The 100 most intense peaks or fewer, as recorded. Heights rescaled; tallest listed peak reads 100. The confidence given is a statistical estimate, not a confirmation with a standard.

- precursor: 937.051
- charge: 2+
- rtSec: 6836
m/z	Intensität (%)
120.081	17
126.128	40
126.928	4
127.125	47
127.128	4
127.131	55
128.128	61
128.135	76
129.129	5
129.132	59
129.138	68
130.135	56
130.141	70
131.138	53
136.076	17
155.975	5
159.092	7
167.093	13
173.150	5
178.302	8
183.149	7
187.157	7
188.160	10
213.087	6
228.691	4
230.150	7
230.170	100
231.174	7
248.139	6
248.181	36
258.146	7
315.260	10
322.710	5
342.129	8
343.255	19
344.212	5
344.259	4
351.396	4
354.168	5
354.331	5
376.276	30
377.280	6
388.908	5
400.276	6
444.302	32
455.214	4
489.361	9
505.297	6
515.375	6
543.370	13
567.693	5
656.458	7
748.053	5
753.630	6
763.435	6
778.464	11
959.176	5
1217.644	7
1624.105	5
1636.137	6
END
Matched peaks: y1+ +K[TMT6plex] = 376.276, y2+ +L = 489.361, y4+ +C[Carbamidomethyl]N = 763.435, y8+ = 1217.644, b1+ +[TMT6plex]-L = 343.255, b2+ +T = 444.302, b3+ +V = 543.370, b4+ +L = 656.458, a1+ = 315.260, a3+ = 515.375, int PDE = 342.129, int LPDE = 455.214, intact tag = 230.170, reporter = 126.128, reporter = 127.125, reporter = 127.128, reporter = 127.131, reporter = 128.128, reporter = 128.135, reporter = 129.129, reporter = 129.132, reporter = 129.138, reporter = 130.135, reporter = 130.141, reporter = 131.138, intact tag M+1 = 231.174, b1+ M+1 = 344.259, y1+ M+1 = 377.280
Candidate: [TMT6plex]-LTVLPDELC[Carbamidomethyl]NLK[TMT6plex]
Confidence in the match: confident
Chemical formula: C78[13C]8H147N17[15N]2O24S
Theoretical neutral mass: 1872.0796 Da
Share of listed intensity explained: 78%
Organism: Mus musculus
Order taken from the database: P5-L8, C9-N10

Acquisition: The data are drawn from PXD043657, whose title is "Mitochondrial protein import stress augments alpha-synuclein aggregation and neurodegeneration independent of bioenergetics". The sample analysed here came from Mus musculus. The sample: material: spinal cord, Triton X-100 insoluble fraction; extract: 0.5% Triton X-100 insoluble fraction. Protease for the digest: trypsin. The instrument used was Orbitrap Fusion Lumos.